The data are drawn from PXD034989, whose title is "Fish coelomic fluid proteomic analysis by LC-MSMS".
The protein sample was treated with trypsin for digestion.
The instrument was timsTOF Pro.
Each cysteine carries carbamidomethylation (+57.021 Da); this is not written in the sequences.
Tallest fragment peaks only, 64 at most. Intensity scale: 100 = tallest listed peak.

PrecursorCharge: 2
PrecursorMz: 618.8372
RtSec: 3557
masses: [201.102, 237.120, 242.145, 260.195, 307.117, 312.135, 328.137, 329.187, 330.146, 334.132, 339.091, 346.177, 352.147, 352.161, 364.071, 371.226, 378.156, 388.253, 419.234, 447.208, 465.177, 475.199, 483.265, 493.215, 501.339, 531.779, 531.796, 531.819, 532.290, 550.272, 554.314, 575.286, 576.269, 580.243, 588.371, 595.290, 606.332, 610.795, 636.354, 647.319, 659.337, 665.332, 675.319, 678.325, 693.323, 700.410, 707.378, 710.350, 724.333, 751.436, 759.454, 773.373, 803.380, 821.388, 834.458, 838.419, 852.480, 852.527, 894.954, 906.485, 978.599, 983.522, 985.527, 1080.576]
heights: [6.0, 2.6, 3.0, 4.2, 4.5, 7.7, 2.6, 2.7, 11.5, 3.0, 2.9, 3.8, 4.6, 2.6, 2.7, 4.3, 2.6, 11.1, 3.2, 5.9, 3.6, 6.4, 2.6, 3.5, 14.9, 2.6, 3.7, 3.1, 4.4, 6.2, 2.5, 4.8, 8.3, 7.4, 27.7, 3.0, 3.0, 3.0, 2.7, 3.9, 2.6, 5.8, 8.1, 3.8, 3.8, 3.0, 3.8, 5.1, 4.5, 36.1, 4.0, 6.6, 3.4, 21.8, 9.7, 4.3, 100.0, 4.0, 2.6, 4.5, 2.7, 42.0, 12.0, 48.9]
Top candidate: GVPMTYSLQLK [99%]
PTMs: none
Chemical formula: C56H93N13O16S
Share of listed intensity explained: 60%
Cleavages seen: 8 of 10
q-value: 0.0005
Peak annotations: y2 (260.195) | internal PMT-H2O (312.135) | internal PMT (330.146) | internal TYS (352.147) | y3-NH3 (371.226) | y3 (388.253) | y8-H2O 2+ (483.265) | internal PMTY (493.215) | y4 (501.339) | y9-H2O 2+ (531.779) | internal PMTYS (580.243) | y5 (588.371) | internal PMTYSL (693.323) | y6 (751.436) | y7 (852.480) | y8 (983.522) | y9 (1080.576)